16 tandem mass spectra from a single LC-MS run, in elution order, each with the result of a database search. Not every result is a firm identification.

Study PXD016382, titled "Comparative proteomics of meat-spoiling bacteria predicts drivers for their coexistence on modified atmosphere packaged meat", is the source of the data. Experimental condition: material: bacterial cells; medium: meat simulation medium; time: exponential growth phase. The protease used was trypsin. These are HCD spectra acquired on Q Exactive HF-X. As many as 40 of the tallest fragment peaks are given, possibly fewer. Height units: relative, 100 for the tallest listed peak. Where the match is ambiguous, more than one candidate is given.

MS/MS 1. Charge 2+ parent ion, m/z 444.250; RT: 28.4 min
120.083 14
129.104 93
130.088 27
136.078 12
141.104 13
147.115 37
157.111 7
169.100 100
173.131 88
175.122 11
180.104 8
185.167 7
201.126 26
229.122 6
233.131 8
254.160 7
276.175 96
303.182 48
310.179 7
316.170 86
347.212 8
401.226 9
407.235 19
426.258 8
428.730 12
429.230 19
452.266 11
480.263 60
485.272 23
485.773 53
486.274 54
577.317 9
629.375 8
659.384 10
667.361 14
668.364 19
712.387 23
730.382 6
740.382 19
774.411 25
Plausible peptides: {"IDQEAAIK": "90%"}
PTMs: none
Molecular formula: C38H66N10O14
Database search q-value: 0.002
Protein's organism: Brochothrix thermosphacta
Measured neutral mass: 886.485 Da
Peak assignments:
  130.088 y1-NH3
  147.115 y1
  201.126 a2
  229.122 b2
  659.384 y6
  774.411 y7

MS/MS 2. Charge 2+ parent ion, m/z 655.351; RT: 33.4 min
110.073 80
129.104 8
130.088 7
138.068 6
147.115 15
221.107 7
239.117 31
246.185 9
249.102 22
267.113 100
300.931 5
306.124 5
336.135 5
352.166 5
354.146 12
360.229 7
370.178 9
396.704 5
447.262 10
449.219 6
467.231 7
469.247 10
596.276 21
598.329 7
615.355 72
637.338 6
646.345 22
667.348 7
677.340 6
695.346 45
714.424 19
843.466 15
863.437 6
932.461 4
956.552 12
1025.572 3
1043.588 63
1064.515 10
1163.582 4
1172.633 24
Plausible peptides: {"HESLEVPASNVK": "99%"}
PTMs: none
Molecular formula: C56H92N16O20
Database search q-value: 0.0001
Protein's organism: Brochothrix thermosphacta
Measured neutral mass: 1308.687 Da
Peak assignments:
  110.073 immonium H
  129.104 y1-H2O
  130.088 y1-NH3
  147.115 y1
  239.117 a2
  246.185 y2
  249.102 b2-H2O
  267.113 b2
  336.135 b3-H2O
  354.146 b3
  360.229 y3
  370.178 int. PASN
  396.704 b7^2
  447.262 y4
  449.219 b4-H2O
  467.231 b4
  469.247 int. PASNV
  596.276 b5
  598.329 y6-NH3
  615.355 y6
  646.345 parent-H2O^2
  667.348 a6
  677.340 b6-H2O
  695.346 b6
  714.424 y7
  843.466 y8
  863.437 b8
  932.461 b9-H2O
  956.552 y9
  1025.572 y10-H2O
  1043.588 y10
  1064.515 b10
  1163.582 b11
  1172.633 y11

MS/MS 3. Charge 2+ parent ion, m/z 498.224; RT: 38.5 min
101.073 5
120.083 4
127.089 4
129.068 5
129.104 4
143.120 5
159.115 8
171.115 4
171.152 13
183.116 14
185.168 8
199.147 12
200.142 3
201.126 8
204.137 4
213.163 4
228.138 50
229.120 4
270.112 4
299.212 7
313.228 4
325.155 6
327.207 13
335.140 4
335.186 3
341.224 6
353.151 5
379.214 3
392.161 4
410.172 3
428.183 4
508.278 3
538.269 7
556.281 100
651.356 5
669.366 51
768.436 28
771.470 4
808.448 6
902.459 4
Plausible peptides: {"GPDMTDFGR": "90%"}
PTMs: none
Molecular formula: C41H62N12O15S
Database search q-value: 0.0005
Measured neutral mass: 994.433 Da
Peak assignments:
  120.083 immonium F
  127.089 a2
  270.112 b3
  379.214 y3

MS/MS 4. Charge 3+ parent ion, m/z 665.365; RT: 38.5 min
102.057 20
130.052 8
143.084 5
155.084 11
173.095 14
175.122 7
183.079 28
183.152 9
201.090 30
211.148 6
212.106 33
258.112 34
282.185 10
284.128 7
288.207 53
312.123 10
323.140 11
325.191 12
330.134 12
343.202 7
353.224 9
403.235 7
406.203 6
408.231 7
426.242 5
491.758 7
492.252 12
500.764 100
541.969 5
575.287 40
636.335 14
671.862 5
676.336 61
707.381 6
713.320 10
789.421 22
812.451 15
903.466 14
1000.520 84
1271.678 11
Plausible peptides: {"AADLPIAAPSANTSGKPSPTK": "90%"}
PTMs: none
Molecular formula: C86H144N24O30
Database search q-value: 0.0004
Protein's organism: Brochothrix thermosphacta
Measured neutral mass: 1993.073 Da
Peak assignments:
  143.084 b2
  258.112 b3
  671.862 y14^2
  707.381 y15^2
  812.451 y17^2
  1271.678 y13
Another precursor seems to contribute: EAEPNLTGDDIR (2+, m/z 665.33): y1 175.122, b2 201.090, y2 288.207, b3 330.134, y3 403.235, y5 575.287, y6 676.336, y7 789.421, y8 903.466, y9 1000.520

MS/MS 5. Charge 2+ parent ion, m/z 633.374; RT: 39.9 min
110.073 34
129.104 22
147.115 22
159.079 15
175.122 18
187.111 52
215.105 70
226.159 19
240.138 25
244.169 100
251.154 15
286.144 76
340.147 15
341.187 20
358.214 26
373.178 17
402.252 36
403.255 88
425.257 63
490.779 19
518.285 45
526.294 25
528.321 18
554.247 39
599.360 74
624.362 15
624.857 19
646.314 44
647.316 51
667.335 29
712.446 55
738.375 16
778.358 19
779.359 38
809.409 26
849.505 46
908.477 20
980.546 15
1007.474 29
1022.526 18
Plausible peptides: {"QVLHDVSLQVK": "60%"}
Measured neutral mass: 1264.733 Da
Peak assignments:
  110.073 immonium H
  147.115 y1
  624.362 parent-H2O^2
  624.857 parent-NH3^2
  908.477 y8-NH3

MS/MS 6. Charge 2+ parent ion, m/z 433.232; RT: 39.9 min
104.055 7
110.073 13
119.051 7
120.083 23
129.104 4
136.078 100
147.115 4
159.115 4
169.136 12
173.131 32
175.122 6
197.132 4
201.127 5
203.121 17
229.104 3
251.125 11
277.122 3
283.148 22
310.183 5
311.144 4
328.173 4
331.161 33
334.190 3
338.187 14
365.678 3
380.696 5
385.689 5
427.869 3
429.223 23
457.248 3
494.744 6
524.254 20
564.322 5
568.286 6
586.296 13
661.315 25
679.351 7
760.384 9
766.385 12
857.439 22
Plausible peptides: {"VSDFLER": "90%"}
PTMs: none
Molecular formula: C38H60N10O13
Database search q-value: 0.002
Protein's organism: Brochothrix thermosphacta
Measured neutral mass: 864.449 Da
Peak assignments:
  120.083 immonium F
  159.115 a2
  175.122 y1
  564.322 y4
  679.351 y5
  766.385 y6

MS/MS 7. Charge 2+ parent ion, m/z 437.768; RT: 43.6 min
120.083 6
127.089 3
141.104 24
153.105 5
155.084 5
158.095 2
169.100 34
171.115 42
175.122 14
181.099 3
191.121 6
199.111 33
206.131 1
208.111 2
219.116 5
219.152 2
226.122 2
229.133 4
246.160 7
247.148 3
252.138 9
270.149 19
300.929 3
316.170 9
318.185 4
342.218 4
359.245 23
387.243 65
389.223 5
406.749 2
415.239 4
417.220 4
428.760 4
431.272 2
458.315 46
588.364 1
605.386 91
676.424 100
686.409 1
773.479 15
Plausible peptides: {"TPAFVIAR": "99%"}
PTMs: none
Molecular formula: C41H67N11O10
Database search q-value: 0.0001
Protein's organism: Brochothrix thermosphacta
Measured neutral mass: 873.521 Da
Peak assignments:
  120.083 immonium F
  141.104 int. PA-CO
  158.095 y1-NH3
  169.100 int. PA
  171.115 a2
  175.122 y1
  181.099 b2-H2O
  191.121 int. AF-CO
  199.111 b2
  219.116 int. AF
  219.152 int. FV-CO
  229.133 y2-NH3
  246.160 y2
  247.148 int. FV
  252.138 b3-H2O
  270.149 b3
  316.170 int. PAF
  318.185 int. AFV
  342.218 y3-NH3
  359.245 y3
  387.243 y7^2
  389.223 a4
  415.239 int. PAFV
  417.220 b4
  428.760 parent-H2O^2
  431.272 int. AFVI
  458.315 y4
  588.364 y5-NH3
  605.386 y5
  676.424 y6
  773.479 y7

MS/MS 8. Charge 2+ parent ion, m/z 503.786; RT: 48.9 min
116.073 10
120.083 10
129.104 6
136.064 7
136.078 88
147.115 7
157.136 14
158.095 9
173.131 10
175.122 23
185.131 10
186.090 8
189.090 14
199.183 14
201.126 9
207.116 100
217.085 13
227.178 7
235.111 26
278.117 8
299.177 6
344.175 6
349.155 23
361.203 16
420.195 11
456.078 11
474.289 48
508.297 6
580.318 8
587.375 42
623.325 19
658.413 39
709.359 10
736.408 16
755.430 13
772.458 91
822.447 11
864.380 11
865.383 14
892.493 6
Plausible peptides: {"AYNAILWR": "99%"}
PTMs: none
Molecular formula: C48H71N13O11
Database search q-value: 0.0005
Measured neutral mass: 1005.557 Da
Peak assignments:
  136.078 immonium Y
  157.136 int. AI-CO
  158.095 y1-NH3
  175.122 y1
  185.131 int. AI
  186.090 int. NA
  199.183 int. IL-CO
  207.116 a2
  227.178 int. IL
  235.111 b2
  278.117 int. YN
  299.177 int. NAI
  344.175 y2-NH3
  349.155 b3
  361.203 y2
  420.195 b4
  474.289 y3
  587.375 y4
  658.413 y5
  755.430 y6-NH3
  772.458 y6

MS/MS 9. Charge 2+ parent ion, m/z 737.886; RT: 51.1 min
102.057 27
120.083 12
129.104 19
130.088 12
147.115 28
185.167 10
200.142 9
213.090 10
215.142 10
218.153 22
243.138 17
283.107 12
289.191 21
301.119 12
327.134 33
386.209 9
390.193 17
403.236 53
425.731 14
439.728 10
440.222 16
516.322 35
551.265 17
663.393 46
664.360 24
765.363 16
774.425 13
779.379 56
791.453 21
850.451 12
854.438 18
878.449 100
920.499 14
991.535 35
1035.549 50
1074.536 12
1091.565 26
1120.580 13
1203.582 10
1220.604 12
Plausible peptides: {"DPNLPETLAVYDK": "90%"}
PTMs: none
Molecular formula: C66H103N15O23
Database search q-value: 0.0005
Measured neutral mass: 1473.757 Da
Peak assignments:
  102.057 immonium E
  129.104 y1-H2O
  130.088 y1-NH3
  147.115 y1
  213.090 b2
  327.134 b3
  440.222 b4
  1035.549 y9
Another precursor seems to contribute: LGEHNIDVLEGNEQFINAAK (3+, m/z 737.72): y2 218.153, y3 289.191, y4 403.236, y5 516.322, b5 551.265, y6 663.393, b7 779.379, y7 791.453, b8 878.449, y8 920.499, b9 991.535, y10 1091.565, b10 1120.580, y11 1220.604

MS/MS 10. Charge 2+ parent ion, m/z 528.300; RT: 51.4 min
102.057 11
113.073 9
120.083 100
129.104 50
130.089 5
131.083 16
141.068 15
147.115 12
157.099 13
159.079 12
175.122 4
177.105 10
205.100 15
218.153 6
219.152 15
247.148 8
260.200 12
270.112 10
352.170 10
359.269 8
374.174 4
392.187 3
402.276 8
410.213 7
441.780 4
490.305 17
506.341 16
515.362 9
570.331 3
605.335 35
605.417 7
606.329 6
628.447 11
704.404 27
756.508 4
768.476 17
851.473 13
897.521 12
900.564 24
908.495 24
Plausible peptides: {"GTEYVFVLK": "99%"}
PTMs: none
Molecular formula: C51H78N10O14
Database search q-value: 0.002
Protein's organism: Brochothrix thermosphacta
Measured neutral mass: 1054.585 Da
Peak assignments:
  102.057 immonium E
  120.083 immonium F
  129.104 y1-H2O
  130.089 y1-NH3
  131.083 a2
  141.068 b2-H2O
  147.115 y1
  159.079 b2
  260.200 y2
  270.112 b3-H2O
  359.269 y3
  374.174 int. EYV-H2O
  392.187 int. EYV
  410.213 int. YVF
  506.341 y4
  768.476 y6
  897.521 y7
Another precursor seems to contribute: FGFVDTTLR (2+, m/z 528.29): y1 175.122, b2 205.100, b3 352.170, y4 490.305, y5 605.335, y6 704.404, y7 851.473, y8 908.495

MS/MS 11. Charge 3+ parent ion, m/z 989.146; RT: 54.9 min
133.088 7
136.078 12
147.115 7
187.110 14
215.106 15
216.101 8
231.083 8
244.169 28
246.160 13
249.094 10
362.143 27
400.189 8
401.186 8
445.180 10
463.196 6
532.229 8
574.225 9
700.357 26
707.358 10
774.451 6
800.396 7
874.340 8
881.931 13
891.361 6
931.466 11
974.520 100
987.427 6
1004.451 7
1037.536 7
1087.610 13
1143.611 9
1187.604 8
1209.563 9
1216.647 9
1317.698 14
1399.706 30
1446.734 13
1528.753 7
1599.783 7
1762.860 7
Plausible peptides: {"DVM(+15.99)TEGDQVIVYAEPEDFHSVQEALK": "90%"}
PTMs: oxidation on M3
Molecular formula: C129H197N31O47S
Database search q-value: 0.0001
Measured neutral mass: 2964.416 Da
Peak assignments:
  136.078 immonium Y
  147.115 y1
  187.110 a2
  215.106 b2
  231.083 int. M(+15.99)T-H2O
  249.094 int. M(+15.99)T
  362.143 b3
  400.189 int. GDQV
  445.180 b4-H2O
  463.196 b4
  574.225 b5-H2O
  700.357 y12^2
  774.451 y7
  800.396 y14^2
  874.340 b8-H2O
  881.931 y15^2
  931.466 y16^2
  1037.536 y18^2
  1187.604 y21^2
  1399.706 y12
  1528.753 y13
  1599.783 y14
  1762.860 y15

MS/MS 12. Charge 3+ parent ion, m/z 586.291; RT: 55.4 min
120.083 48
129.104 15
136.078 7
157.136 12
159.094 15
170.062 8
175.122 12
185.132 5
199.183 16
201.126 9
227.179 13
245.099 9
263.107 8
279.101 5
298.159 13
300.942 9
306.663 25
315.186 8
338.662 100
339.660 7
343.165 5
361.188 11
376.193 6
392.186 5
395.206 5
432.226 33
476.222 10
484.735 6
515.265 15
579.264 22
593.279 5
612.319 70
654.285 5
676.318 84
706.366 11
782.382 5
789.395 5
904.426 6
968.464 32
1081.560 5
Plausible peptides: {"WKYDLFDLPM(+15.99)AGER": "99%"}
PTMs: oxidation on M10
Molecular formula: C81H117N19O23S
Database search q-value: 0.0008
Protein's organism: Brochothrix thermosphacta
Measured neutral mass: 1755.851 Da
Peak assignments:
  120.083 immonium F
  136.078 immonium Y
  159.094 immonium W
  175.122 y1
  245.099 int. PM(+15.99)
  263.107 int. FD
  279.101 int. YD
  298.159 b2-NH3
  306.663 y6-CH4SO^2
  315.186 b2
  338.662 y6^2
  361.188 y3
  376.193 int. DLF
  392.186 int. YDL
  395.206 y7^2
  432.226 y4
  476.222 b7-NH3^2
  484.735 b7^2
  515.265 y5-CH4SO
  579.264 y5
  593.279 b4
  612.319 y6-CH4SO
  676.318 y6
  706.366 b5
  904.426 y8
  968.464 b7
  1081.560 b8

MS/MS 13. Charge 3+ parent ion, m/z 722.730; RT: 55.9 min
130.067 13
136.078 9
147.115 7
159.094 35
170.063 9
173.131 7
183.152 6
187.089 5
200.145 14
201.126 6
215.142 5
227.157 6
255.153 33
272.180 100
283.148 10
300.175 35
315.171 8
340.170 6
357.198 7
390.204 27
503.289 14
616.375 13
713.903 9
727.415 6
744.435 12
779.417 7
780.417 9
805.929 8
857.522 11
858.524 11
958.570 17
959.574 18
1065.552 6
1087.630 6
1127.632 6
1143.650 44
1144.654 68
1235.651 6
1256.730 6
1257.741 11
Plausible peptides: {"SLNIQPQEIVAFGELHTNR": "60%"}
Measured neutral mass: 2165.168 Da
Peak assignments:
  173.131 a2
  201.126 b2
  315.171 b3
  390.204 y3
  805.929 y14^2

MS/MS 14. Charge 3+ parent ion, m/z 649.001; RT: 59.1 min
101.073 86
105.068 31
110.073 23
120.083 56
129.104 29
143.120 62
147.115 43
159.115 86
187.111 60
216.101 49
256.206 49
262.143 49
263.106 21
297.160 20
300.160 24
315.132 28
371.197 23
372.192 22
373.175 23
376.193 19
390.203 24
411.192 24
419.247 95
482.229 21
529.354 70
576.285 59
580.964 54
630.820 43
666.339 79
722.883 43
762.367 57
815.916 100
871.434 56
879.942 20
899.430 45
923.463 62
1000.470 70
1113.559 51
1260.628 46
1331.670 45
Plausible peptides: {"VSQGEIAFLTHWWQDK": "99%"}
PTMs: none
Molecular formula: C91H129N23O25
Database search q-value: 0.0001
Measured neutral mass: 1943.981 Da
Peak assignments:
  101.073 immonium Q
  110.073 immonium H
  120.083 immonium F
  129.104 y1-H2O
  147.115 y1
  159.115 a2
  187.111 b2
  216.101 int. SQ
  262.143 y2
  297.160 b3-H2O
  300.160 int. GEI
  315.132 int. QGE
  371.197 int. GEIA
  372.192 b4
  373.175 y3-NH3
  390.203 y3
  576.285 y4
  630.820 y9^2
  666.339 y10^2
  722.883 y11^2
  762.367 y5
  815.916 y13^2
  871.434 y14-NH3^2
  879.942 y14^2
  899.430 y6
  923.463 y15^2
  1000.470 y7
  1113.559 y8
  1260.628 y9
  1331.670 y10

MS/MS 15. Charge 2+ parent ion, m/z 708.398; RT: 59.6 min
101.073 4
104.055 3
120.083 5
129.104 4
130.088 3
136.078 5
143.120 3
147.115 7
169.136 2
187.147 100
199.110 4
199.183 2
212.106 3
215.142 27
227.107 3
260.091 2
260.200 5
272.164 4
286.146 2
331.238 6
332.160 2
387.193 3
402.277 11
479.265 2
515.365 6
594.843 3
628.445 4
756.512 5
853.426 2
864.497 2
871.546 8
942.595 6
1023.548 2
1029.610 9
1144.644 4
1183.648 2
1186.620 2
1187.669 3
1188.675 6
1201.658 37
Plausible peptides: {"TLGDSADQLLAALK": "99%"}
PTMs: none
Molecular formula: C61H106N16O22
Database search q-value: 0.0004
Protein's organism: Brochothrix thermosphacta
Measured neutral mass: 1414.781 Da
Peak assignments:
  101.073 immonium Q
  129.104 y1-H2O
  130.088 y1-NH3
  147.115 y1
  187.147 a2
  215.142 b2
  260.091 int. GDS
  260.200 y2
  272.164 b3
  286.146 int. LGD
  331.238 y3
  387.193 b4
  402.277 y4
  515.365 y5
  628.445 y6
  756.512 y7
  1029.610 y10
  1144.644 y11
  1183.648 y12-H2O
  1201.658 y12

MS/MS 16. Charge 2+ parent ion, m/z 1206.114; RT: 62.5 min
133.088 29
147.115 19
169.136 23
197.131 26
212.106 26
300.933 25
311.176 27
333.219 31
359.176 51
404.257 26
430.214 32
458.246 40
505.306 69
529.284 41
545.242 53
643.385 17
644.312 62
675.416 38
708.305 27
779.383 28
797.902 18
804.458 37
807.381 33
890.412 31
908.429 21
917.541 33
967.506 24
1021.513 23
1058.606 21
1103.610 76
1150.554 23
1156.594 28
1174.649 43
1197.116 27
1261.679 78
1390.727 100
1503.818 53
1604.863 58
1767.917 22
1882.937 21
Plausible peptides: {"VPNFADYTIESAGEIEGITASVK": "90%"}
PTMs: none
Molecular formula: C107H167N25O38
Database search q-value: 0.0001
Measured neutral mass: 2410.213 Da
Peak assignments:
  147.115 y1
  169.136 a2
  197.131 b2
  212.106 int. PN
  311.176 b3
  333.219 y3
  359.176 int. PNF
  404.257 y4
  430.214 int. PNFA
  458.246 b4
  505.306 y5
  529.284 b5
  545.242 int. PNFAD
  644.312 b6
  675.416 y7
  708.305 int. PNFADY
  779.383 a7
  804.458 y8
  807.381 b7
  890.412 b8-H2O
  908.429 b8
  917.541 y9
  1021.513 b9
  1103.610 y11
  1150.554 b10
  1156.594 y22^2
  1174.649 y12
  1197.116 parent-H2O^2
  1261.679 y13
  1390.727 y14
  1503.818 y15
  1604.863 y16
  1767.917 y17